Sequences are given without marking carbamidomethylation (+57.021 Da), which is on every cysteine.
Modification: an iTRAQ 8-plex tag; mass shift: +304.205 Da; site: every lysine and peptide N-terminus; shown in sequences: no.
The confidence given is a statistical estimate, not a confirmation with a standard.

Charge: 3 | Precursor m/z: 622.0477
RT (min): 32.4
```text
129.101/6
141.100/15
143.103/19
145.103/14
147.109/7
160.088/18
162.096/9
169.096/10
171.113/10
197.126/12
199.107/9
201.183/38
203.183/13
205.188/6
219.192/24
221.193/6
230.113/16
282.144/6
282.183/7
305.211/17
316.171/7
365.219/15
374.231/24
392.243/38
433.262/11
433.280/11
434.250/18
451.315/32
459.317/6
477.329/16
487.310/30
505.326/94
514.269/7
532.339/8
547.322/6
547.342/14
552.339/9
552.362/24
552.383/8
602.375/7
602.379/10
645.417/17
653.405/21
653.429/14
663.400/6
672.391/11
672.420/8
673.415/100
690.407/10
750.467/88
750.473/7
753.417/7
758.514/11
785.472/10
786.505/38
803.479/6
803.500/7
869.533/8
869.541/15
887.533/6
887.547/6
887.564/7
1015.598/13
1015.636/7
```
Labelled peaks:
int. PA: 169.096
int. PT-CO: 171.113
int. VP: 197.126
int. PT: 199.107
int. TQ: 230.113
intact tag: 305.211
b1+: 392.243
y1+: 451.315
a2+: 477.329
b2-H2O+: 487.310
b2+: 505.326
y2+: 552.362
b3+: 602.379
a4+: 645.417
y3+: 653.405
b4+: 673.415
y4+: 750.467
b5+: 786.505
b6-H2O+: 869.541
b6+: 887.547
b7+: 1015.598
Best candidate: SLPALTQVPTTK, probability 99%
Molecular formula: C70[13C]14H146N20[15N]2O24
Share of listed intensity explained: 57%
From protein: La-related protein 4B (Larp4b, Q6A0A2)
Position in protein: 41-52
Stretches of unproven order: none

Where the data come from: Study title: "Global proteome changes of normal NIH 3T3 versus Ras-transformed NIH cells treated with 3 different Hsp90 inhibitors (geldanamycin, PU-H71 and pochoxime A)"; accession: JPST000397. Organism: Mus musculus. Experimental condition: material: cultured fibroblast cells; time: 24 h treatment; medium: DMEM with 10% fetal bovine serum; mixed in run: normal NIH-3T3 and Ras-transformed NIH-3T3 cells treated with vehicle (DMSO), geldanamycin, PU-H71 or pochoxime A. The protease here was trypsin. Acquired on TripleTOF 5600.